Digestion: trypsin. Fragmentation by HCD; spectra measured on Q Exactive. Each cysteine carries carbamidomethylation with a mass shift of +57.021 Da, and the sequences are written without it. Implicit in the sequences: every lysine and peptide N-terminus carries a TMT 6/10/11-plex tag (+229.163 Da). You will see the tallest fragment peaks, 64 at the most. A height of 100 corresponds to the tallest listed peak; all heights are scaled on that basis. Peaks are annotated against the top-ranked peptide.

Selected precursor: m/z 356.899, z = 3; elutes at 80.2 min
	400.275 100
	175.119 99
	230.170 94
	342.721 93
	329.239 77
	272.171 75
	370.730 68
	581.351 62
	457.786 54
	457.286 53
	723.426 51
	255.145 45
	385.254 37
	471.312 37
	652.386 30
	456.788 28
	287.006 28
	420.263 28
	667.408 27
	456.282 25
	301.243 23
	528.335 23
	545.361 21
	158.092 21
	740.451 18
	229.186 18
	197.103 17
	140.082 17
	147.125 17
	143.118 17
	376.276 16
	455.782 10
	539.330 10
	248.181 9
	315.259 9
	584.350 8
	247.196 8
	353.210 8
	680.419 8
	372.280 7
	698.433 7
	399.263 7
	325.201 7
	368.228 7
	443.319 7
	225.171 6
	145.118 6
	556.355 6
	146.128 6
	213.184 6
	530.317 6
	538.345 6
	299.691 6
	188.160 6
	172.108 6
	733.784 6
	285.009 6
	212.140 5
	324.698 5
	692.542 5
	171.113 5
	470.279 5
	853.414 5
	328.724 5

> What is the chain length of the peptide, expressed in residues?
Residues: 8.

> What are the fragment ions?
{"y1-NH3": 158.092, "y1": 175.119, "cleaved tag": 230.170, "y2-NH3": 255.145, "y2": 272.171, "y5^2": 299.691, "a1": 301.243, "b1": 329.239, "b5^2": 342.721, "y3-NH3": 368.228, "y7^2": 370.730, "a2": 372.280, "y3": 385.254, "b6^2": 399.263, "b2": 400.275, "a3": 443.319, "b3": 471.312, "b4": 528.335, "y5-NH3": 581.351, "y6-NH3": 652.386, "b5-NH3": 667.408, "y7-NH3": 723.426, "y7": 740.451}

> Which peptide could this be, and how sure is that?
* VAAGRLPR	0.99

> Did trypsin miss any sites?
Yes, 1: after R5.

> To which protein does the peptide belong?
DNA replication licensing factor MCM2 (MCM2, P49736), residues 385 to 392.